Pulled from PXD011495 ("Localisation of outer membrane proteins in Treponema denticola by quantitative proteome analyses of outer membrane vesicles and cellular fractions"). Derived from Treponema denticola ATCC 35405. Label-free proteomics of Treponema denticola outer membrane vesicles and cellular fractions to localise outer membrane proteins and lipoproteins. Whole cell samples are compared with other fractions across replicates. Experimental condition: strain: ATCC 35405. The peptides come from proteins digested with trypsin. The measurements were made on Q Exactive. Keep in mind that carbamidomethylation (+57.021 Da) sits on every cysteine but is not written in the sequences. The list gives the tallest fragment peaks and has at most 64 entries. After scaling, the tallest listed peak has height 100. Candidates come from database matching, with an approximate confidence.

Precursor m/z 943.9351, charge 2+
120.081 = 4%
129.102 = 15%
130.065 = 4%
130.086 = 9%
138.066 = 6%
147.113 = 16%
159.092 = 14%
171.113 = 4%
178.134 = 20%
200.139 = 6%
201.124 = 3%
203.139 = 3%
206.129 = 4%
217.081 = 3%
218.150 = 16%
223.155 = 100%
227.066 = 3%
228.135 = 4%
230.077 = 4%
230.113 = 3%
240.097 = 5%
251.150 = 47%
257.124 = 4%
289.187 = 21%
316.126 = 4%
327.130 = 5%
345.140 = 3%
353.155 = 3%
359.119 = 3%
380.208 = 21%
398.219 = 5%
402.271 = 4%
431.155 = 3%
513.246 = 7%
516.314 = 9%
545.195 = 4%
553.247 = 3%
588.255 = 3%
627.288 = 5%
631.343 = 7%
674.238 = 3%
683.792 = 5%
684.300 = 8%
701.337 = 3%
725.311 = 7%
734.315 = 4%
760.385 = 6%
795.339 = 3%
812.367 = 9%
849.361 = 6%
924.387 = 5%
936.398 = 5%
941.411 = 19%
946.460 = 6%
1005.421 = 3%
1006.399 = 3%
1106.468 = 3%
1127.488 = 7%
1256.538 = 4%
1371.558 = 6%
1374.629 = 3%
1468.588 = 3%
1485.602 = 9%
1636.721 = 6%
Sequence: HIFDNGQEWEDNIAAK
Confidence: confident, 99%
Modified residues: none
Chemical formula: C83H119N23O28
Error: -2.0 ppm
Matched intensity: 76%
Bond coverage: 13 of 15
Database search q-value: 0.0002
Species: Treponema denticola
Precursor neutral mass: 1885.856 Da
Residues whose order the peaks leave open: H1-I2, G6-Q7
Annotated peaks: 120.081 -> immonium F; 129.102 -> y1-H2O+; 130.086 -> y1-NH3+; 147.113 -> y1+; 159.092 -> immonium W; 200.139 -> y2-H2O+; 201.124 -> y2-NH3+; 218.150 -> y2+; 223.155 -> a2+; 228.135 -> int(NI); 230.077 -> int(DN); 251.150 -> b2+; 289.187 -> y3+; 359.119 -> int(EDN); 380.208 -> b3-H2O+; 398.219 -> b3+; 402.271 -> y4+; 431.155 -> int(WED); 513.246 -> b4+; 516.314 -> y5+; 545.195 -> int(WEDN); 627.288 -> b5+; 631.343 -> y6+; 760.385 -> y7+; 795.339 -> b7-NH3+; 812.367 -> b7+; 924.387 -> b8-NH3+; 941.411 -> b8+; 946.460 -> y8+; 1127.488 -> b9+; 1256.538 -> b10+; 1371.558 -> b11+; 1374.629 -> y12+; 1468.588 -> b12-NH3+; 1485.602 -> b12+; 1636.721 -> y14+